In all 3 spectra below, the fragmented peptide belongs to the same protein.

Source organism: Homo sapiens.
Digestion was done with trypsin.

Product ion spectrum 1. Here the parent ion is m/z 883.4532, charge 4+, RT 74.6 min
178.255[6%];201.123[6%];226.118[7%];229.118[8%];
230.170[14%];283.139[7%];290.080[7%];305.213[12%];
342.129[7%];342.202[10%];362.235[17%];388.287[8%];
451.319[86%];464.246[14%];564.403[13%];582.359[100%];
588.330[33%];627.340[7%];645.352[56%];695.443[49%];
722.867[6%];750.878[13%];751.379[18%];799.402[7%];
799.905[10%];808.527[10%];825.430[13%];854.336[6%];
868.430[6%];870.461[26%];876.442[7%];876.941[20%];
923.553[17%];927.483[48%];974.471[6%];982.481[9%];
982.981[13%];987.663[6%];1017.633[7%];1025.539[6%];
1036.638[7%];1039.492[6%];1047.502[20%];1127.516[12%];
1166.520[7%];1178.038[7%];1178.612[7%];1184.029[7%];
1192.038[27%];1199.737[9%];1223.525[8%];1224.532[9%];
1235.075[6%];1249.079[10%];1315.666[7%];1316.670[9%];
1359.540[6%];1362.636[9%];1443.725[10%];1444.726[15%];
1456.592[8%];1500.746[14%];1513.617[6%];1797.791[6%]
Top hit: [TMTpro]-GPEGPQGPPGHQGPPGPDEC[Carbamidomethyl]EILDIIMK[TMTpro]
Confidence: 99%
Peak assignments:
451.32: y(1)
582.36: y(2)
695.44: y(3)
808.53: y(4)
923.55: y(5)
1036.64: y(6)
362.24: b(1)
588.33: b(3)
645.35: b(4)
870.46: b(6)
927.48: b(7)
1178.61: b(10)
1315.67: b(11)
1443.73: b(12)
1500.75: b(13)
750.88: b(13)++
799.40: b(14)++
876.44: b(16)++
982.48: b(18)++
627.34: b(4)-H2O
201.12: internal LD-CO
226.12: internal PQ
229.12: internal LD
283.14: internal GPQ
290.08: internal EC[Carbamidomethyl]
342.13: internal PDE
342.20: internal ILD
305.21: cleaved tag
751.38: b(13)++ isotope
799.91: b(14)++ isotope
982.98: b(18)++ isotope
1316.67: b(11) isotope
1444.73: b(12) isotope

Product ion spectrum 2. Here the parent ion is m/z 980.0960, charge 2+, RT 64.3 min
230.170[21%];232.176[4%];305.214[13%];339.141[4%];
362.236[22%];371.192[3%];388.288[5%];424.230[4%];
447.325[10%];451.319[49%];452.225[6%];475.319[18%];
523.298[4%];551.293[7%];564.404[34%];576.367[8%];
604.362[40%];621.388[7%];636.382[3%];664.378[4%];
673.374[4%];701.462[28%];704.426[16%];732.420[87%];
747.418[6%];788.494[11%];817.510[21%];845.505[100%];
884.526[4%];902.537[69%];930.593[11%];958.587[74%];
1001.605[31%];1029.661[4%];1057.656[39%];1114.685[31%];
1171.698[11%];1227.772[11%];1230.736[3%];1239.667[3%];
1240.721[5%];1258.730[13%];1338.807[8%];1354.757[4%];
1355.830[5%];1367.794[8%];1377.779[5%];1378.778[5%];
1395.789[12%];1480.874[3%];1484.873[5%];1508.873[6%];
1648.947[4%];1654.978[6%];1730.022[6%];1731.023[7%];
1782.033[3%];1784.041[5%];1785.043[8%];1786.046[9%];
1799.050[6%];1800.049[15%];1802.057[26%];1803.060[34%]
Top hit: [TMTpro]-GLEQLLVGGSHLK[TMTpro]
Confidence: 99%
Peak assignments:
451.32: y(1)
564.40: y(2)
701.46: y(3)
788.49: y(4)
902.54: y(6)
1001.61: y(7)
1227.77: y(9)
1355.83: y(10)
1484.87: y(11)
362.24: b(1)
475.32: b(2)
604.36: b(3)
732.42: b(4)
845.51: b(5)
958.59: b(6)
1057.66: b(7)
1114.69: b(8)
1171.70: b(9)
1258.73: b(10)
1395.79: b(11)
1508.87: b(12)
884.53: y(6)-H2O
1338.81: y(10)-NH3
1240.72: b(10)-H2O
1377.78: b(11)-H2O
447.33: a(2)
576.37: a(3)
704.43: a(4)
817.51: a(5)
930.59: a(6)
1029.66: a(7)
1230.74: a(10)
1367.79: a(11)
1480.87: a(12)
339.14: internal GGSH
371.19: internal LEQ
305.21: cleaved tag
1378.78: b(11)-H2O isotope

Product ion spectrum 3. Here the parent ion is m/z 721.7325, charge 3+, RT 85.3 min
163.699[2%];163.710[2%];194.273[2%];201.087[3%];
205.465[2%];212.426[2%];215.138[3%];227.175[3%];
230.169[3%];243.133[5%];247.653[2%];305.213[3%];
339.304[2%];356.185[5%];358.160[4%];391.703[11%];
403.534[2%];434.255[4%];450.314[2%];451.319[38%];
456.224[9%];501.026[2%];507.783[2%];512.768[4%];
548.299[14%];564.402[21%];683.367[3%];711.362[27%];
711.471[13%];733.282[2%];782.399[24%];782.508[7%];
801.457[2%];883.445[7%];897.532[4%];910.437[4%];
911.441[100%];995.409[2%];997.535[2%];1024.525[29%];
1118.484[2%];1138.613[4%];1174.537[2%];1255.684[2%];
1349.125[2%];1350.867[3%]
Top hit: [TMTpro]-ENYAELLEDAFLK[TMTpro]
Confidence: 99%
Peak assignments:
451.32: y(1)
564.40: y(2)
711.47: y(3)
782.51: y(4)
897.53: y(5)
434.26: b(1)
548.30: b(2)
711.36: b(3)
782.40: b(4)
911.44: b(5)
1024.53: b(6)
683.37: a(3)
883.45: a(5)
201.09: internal AE
215.14: internal EL-CO
227.18: internal LL
243.13: internal EL
358.16: internal LED
305.21: cleaved tag

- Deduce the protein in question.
  Collagen alpha-1(VI) chain (COL6A1, P12109).

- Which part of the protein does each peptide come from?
  GLEQLLVGGSHLK (136-148), GPEGPQGPPGHQGPPGPDECEILDIIMK (575-602), ENYAELLEDAFLK (791-803).

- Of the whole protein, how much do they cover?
  Coverage 5% (54/1028 residues).